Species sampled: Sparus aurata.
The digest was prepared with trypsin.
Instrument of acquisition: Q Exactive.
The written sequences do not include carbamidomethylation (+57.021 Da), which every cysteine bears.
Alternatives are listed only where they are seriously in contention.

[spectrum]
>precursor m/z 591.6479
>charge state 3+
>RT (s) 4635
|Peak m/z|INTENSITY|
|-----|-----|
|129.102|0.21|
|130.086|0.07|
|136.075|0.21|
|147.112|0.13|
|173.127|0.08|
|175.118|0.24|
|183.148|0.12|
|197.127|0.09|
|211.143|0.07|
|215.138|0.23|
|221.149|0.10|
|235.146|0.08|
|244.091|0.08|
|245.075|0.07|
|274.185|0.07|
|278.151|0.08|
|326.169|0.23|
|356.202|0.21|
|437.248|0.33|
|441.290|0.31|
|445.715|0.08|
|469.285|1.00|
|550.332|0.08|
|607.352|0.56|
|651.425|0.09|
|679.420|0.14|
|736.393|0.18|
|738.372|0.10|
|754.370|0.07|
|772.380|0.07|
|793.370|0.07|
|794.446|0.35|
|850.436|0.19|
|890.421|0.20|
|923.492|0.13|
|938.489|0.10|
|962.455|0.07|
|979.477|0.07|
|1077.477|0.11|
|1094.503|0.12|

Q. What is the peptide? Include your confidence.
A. RQAIPLDENEGIYVR, probability 99%

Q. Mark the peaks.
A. 136.075 (immonium Y), 175.118 (y1+), 183.148 (internal IP-CO), 211.143 (internal IP), 235.146 (b4++), 244.091 (internal EN), 245.075 (internal DE), 274.185 (y2+), 326.169 (internal PLD), 356.202 (b3+), 437.248 (y3+), 441.290 (a4+), 469.285 (b4+), 550.332 (y4+), 607.352 (y5+), 651.425 (a6+), 679.420 (b6+), 736.393 (y6+), 794.446 (b7+), 850.436 (y7+), 923.492 (b8+), 962.455 (y8-NH3+), 979.477 (y8+), 1077.477 (y9-NH3+), 1094.503 (y9+)

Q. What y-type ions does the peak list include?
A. y1, y2, y3, y4, y5, y6, y7, y8 and y9.

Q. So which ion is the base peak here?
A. m/z 469.285 is b4+: the first 4 residues (RQAI), charge 1+.

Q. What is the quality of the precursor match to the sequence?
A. m/z (calc) = 591.6478; error = +0.1 ppm.

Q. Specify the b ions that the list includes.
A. b3, b4, b6, b7 and b8.